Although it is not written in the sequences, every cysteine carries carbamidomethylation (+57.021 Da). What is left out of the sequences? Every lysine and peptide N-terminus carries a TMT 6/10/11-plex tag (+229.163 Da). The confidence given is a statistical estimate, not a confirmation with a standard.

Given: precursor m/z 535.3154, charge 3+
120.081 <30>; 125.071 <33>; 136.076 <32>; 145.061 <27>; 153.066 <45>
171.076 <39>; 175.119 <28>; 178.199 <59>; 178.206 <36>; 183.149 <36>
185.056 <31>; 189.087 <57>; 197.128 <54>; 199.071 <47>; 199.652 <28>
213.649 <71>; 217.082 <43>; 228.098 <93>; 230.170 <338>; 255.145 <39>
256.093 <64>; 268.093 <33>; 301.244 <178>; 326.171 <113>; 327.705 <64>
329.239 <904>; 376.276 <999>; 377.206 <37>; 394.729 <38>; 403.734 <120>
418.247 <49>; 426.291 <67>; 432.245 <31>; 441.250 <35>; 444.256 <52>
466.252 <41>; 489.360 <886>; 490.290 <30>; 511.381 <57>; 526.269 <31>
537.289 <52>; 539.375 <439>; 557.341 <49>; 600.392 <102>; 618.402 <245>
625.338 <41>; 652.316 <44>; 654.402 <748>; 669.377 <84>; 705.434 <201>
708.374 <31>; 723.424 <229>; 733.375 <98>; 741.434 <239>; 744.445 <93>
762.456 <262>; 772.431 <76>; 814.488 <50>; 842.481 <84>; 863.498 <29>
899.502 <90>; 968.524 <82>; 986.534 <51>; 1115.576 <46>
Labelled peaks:
376.276 y1 +K
489.360 y2 +L
618.402 y3 +E
705.434 y4 +S
762.456 y5 +G
863.498 y6 +T
329.239 b1 +V
426.291 b2 +P
539.375 b3 +L
654.402 b4 +D
741.434 b5 +S
842.481 b6 +T
899.502 b7 +G
986.534 b8 +S
1115.576 b9 +E
600.392 y3-H2O
744.445 y5-H2O
723.424 b5-H2O
968.524 b8-H2O
301.244 a1
511.381 a3
814.488 a6
145.061 internal GS
171.076 internal ST-H2O
189.087 internal ST
199.071 internal SE-H2O
217.082 internal SE
326.171 internal PLD
230.170 whole tag
Peptide candidates:
#1 VPLDSTGSELK [99%]
PTMs: only the fixed ones | Precursor error: +0.6 ppm | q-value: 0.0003 | Protein: Ubiquitin domain-containing protein UBFD1 (Ubfd1, Q78JW9) | Measured neutral mass: 1602.924 Da | Order taken from the database: none

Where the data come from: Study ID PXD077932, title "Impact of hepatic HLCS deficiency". The sample was sourced from Mus musculus. The sample: run type: fraction series; material: liver; genotype: Hlcs floxed; time: 24 h fasted; tmt mix: eGFP-injected control and iCre-injected Hlcs liver knockout; fraction: 3. The sample was digested using trypsin. Fragmentation by HCD; spectra measured on Orbitrap Fusion Lumos.